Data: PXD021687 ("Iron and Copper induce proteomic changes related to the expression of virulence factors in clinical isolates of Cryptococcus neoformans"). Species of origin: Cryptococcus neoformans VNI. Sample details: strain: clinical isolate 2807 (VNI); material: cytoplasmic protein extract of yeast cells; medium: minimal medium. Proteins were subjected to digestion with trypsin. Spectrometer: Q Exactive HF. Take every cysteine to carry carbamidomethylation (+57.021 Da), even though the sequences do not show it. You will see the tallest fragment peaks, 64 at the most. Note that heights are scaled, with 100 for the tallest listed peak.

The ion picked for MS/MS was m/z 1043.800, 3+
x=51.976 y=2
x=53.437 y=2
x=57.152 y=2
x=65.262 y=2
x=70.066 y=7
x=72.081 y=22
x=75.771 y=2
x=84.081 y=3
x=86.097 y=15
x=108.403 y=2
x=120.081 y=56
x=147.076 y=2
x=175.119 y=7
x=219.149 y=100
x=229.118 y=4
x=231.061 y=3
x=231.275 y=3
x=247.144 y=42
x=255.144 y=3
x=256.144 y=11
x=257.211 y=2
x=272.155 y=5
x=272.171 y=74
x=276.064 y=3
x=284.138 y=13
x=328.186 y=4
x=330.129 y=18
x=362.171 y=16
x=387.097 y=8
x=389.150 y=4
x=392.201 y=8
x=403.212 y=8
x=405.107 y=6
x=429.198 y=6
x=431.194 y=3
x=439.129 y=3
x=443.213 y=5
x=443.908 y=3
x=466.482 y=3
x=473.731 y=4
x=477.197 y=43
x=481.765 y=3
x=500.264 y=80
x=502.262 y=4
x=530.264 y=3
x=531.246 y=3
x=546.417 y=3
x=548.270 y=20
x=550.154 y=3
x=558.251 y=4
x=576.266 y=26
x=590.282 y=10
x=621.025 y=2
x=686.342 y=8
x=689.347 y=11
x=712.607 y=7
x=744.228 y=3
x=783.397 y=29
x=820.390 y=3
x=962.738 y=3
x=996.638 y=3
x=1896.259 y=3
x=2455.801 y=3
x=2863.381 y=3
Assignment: FVDDVLMNGEGM[Oxidation]KDIVECDYPWPMPR - fairly confident / FVDDVLM[Oxidation]NGEGMKDIVECDYPWPMPR - doubtful
The peaks do not settle the modification site.
PTMs: oxidation on M12
Formula: C137H205N33O43S4
Intensity explained: 89%
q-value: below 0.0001
Species: Cryptococcus neoformans
Precursor neutral mass: 3128.378 Da
Marked peaks for the leading candidate:
x=51.976 y=2 <unassigned>
x=53.437 y=2 <unassigned>
x=57.152 y=2 <unassigned>
x=65.262 y=2 <unassigned>
x=70.066 y=7 <imm(P)>
x=72.081 y=22 <imm(V)>
x=75.771 y=2 <unassigned>
x=84.081 y=3 <imm(K-NH3)>
x=86.097 y=15 <imm(L/I)>
x=108.403 y=2 <unassigned>
x=120.081 y=56 <imm(F)>
x=147.076 y=2 <unassigned>
x=175.119 y=7 <y1>
x=219.149 y=100 <a2>
x=229.118 y=4 <internal DI>
x=231.061 y=3 <internal DD>
x=231.275 y=3 <unassigned>
x=247.144 y=42 <b2>
x=255.144 y=3 <y2-NH3>
x=256.144 y=11 <internal PW-CO>
x=257.211 y=2 <unassigned>
x=272.155 y=5 <unassigned>
x=272.171 y=74 <y2>
x=276.064 y=3 <internal CD>
x=284.138 y=13 <internal PW>
x=328.186 y=4 <internal DVL>
x=330.129 y=18 <internal VDD>
x=362.171 y=16 <b3>
x=387.097 y=8 <internal ECD-H2O>
x=389.150 y=4 <internal VEC>
x=392.201 y=8 <y6++>
x=403.212 y=8 <y3>
x=405.107 y=6 <internal ECD>
x=429.198 y=6 <internal VDDV>
x=431.194 y=3 <unassigned>
x=439.129 y=3 <internal CDY>
x=443.213 y=5 <internal DDVL>
x=443.908 y=3 <unassigned>
x=466.482 y=3 <unassigned>
x=473.731 y=4 <y7++>
x=477.197 y=43 <b4>
x=481.765 y=3 <unassigned>
x=500.264 y=80 <y4>
x=502.262 y=4 <unassigned>
x=530.264 y=3 <unassigned>
x=531.246 y=3 <y8++>
x=546.417 y=3 <unassigned>
x=548.270 y=20 <a5>
x=550.154 y=3 <unassigned>
x=558.251 y=4 <b5-H2O>
x=576.266 y=26 <b5>
x=590.282 y=10 <unassigned>
x=621.025 y=2 <unassigned>
x=686.342 y=8 <y5>
x=689.347 y=11 <b6>
x=712.607 y=7 <unassigned>
x=744.228 y=3 <unassigned>
x=783.397 y=29 <y6>
x=820.390 y=3 <b7>
x=962.738 y=3 <unassigned>
x=996.638 y=3 <unassigned>
x=1896.259 y=3 <unassigned>
x=2455.801 y=3 <unassigned>
x=2863.381 y=3 <unassigned>